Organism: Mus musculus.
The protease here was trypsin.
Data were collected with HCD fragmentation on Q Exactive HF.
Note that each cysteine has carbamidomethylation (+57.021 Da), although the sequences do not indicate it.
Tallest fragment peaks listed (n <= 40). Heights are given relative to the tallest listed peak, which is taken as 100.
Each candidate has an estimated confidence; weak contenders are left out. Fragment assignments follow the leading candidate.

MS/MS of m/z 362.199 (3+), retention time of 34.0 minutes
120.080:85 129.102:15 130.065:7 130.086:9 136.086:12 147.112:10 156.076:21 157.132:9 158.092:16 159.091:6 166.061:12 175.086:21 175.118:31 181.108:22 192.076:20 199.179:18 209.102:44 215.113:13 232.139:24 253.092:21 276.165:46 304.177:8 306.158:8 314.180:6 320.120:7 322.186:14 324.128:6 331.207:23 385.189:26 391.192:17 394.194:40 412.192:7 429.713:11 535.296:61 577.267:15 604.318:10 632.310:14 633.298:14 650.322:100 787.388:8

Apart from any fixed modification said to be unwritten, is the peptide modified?
Yes. Mods: deamidation on N5.

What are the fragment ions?
120.080 immonium F, 158.092 y1-NH3, 175.118 y1, 181.108 AH-CO internal, 199.179 a2, 209.102 AH internal, 215.113 y2-NH3, 232.139 y2, 253.092 HN[Deamidated] internal, 314.180 y3-NH3, 320.120 N[Deamidated]GF internal, 322.186 LAH internal, 324.128 AHN[Deamidated] internal, 331.207 y3, 394.194 y7++, 429.713 y8++, 535.296 y5, 633.298 y6-NH3, 650.322 y6, 787.388 y7

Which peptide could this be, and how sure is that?
ILAHN[Deamidated]GFVGR [99%]

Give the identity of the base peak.
Assignment for m/z 650.322: y6, i.e. the last 6 residues (NGFVGR), charge 1+.

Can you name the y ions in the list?
y1, y2, y3, y5, y6, y7 and y8.

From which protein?
Insulin-like growth factor 2 mRNA-binding protein 2 (Igf2bp2, Q5SF07), residues 272 to 281.

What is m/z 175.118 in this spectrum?
The annotation at m/z 175.118 is y1, which stands for the last residue (R), charge 1+.